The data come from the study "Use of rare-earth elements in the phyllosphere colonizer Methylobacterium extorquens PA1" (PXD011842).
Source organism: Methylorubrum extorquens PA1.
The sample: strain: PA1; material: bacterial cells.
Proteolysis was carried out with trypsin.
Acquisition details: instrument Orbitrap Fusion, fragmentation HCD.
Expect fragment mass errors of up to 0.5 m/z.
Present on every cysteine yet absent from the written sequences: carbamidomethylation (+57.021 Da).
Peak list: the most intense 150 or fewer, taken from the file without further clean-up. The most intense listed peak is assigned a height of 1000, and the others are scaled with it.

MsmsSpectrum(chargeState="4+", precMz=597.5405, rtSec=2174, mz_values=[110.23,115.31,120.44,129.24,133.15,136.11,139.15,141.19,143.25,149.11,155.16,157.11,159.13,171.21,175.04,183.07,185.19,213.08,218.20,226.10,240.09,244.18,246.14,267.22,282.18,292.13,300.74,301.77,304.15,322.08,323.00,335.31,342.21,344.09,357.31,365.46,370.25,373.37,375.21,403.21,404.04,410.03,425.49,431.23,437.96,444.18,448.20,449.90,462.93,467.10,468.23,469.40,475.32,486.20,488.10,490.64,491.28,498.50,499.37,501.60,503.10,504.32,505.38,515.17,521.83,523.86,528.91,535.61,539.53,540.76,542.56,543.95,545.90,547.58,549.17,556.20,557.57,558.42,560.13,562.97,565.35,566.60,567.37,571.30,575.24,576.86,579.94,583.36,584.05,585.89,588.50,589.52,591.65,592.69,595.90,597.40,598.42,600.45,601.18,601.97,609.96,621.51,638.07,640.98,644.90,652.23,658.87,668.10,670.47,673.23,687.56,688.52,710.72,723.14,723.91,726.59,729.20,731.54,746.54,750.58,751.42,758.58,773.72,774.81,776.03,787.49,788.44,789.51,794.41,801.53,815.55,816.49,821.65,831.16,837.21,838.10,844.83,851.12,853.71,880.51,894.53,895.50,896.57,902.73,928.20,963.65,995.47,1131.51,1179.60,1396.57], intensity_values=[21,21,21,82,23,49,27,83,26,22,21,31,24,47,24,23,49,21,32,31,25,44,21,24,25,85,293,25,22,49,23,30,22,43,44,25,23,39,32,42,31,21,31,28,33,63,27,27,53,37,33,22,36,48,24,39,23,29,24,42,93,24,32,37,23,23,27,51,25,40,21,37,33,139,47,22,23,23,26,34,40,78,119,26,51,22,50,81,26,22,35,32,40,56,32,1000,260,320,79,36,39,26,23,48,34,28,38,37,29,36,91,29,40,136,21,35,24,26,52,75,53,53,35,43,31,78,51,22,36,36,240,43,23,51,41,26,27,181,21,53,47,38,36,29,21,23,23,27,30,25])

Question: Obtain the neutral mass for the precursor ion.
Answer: With 1.00728 as the proton mass, (m/z − 1.00728) × 4 = 2386.133 Da.

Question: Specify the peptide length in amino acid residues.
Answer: The peptide is 22 residues long.

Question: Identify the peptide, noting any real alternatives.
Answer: AIHYGDAEGRPIYGEASPQEAR [0.99]

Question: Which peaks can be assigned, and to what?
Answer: y(3)+ = 375.21, y(5)+ = 600.45, y(5)++ = 300.74, y(6)+ = 687.56, y(7)+ = 758.58, b(2)+ = 185.19, b(5)+ = 542.56, b(12)++ = 640.98, b(15)++ = 815.55, b(16)++ = 851.12, b(17)++ = 894.53, y(3)-H2O+ = 357.31, y(6)-NH3+ = 670.47, immonium H = 110.23, immonium Y = 136.11, y(6)+ isotope = 688.52

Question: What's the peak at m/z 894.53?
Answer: m/z 894.53 is due to b(17)++, that is, the first 17 residues (AIHYGDAEGRPIYGEAS), charge 2+.